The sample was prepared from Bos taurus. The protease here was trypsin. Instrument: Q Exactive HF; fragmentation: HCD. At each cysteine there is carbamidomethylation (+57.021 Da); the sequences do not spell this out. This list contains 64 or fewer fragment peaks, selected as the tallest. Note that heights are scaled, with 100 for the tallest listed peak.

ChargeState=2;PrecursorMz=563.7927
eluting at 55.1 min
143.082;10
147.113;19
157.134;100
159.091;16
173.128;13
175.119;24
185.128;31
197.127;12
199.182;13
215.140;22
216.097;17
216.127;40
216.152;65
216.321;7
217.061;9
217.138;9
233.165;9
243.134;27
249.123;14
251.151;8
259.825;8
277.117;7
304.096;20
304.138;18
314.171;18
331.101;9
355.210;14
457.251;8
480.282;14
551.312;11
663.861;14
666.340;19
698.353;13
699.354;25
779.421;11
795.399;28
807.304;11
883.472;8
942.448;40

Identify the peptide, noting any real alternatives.
AIFEDAGYLK
Match confidence: almost certain

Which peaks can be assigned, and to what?
147.113,y1
157.134,a2
185.128,b2
480.282,y4
551.312,y5
666.340,y6
795.399,y7
942.448,y8

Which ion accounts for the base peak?
m/z: 157.134 | Ion: a2 | Description: the first 2 residues (AI), charge 1+, minus CO

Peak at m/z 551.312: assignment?
m/z 551.312: y5, the last 5 residues (AGYLK), charge 1+.

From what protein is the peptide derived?
N-acetylglucosamine-1-phosphotransferase subunit gamma (GNPTG, Q58CS8), residues 211 to 220.